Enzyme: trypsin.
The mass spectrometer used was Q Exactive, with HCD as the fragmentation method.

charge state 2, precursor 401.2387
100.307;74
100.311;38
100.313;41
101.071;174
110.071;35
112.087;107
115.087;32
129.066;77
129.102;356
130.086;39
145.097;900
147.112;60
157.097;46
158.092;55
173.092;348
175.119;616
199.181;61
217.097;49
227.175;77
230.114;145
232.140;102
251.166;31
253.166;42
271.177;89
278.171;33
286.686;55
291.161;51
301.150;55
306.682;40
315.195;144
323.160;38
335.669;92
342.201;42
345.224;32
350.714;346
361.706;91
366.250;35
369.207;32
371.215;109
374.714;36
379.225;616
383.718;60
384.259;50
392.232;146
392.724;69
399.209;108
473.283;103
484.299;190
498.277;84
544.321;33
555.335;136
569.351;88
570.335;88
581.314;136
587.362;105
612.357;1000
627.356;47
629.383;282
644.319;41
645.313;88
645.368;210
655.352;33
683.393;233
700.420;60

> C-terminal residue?
Arginine (R)

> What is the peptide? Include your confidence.
TAGAIRGR (prob. 0.99)

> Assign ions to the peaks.
int AG-CO: 101.07
immonium R-NH3: 112.09
int AG: 129.07
a2+: 145.10
y1-NH3+: 158.09
b2+: 173.09
y1+: 175.12
b3+: 230.11
y2+: 232.14
y4++: 251.17
y5-NH3++: 278.17
y5++: 286.69
b4+: 301.15
y6-NH3++: 306.68
y6++: 315.20
y7-NH3++: 342.20
y7++: 350.71
y3-NH3+: 371.22
prec-H2O++: 392.23
prec-NH3++: 392.72
y4-NH3+: 484.30
y5-NH3+: 555.34
b6+: 570.34
y6-NH3+: 612.36
b7+: 627.36
y6+: 629.38
y7-NH3+: 683.39
y7+: 700.42

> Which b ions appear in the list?
b2, b3, b4, b6 and b7.

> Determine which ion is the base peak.
m/z 612.357 corresponds to y6-NH3+, i.e. the last 6 residues (GAIRGR), charge 1+ after loss of ammonia.

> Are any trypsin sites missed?
Total missed: 1 (after R6).

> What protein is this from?
Catenin alpha-1 (CTNNA1, P35221), residues 541 to 548 (not unique: other genes encoding it, 1).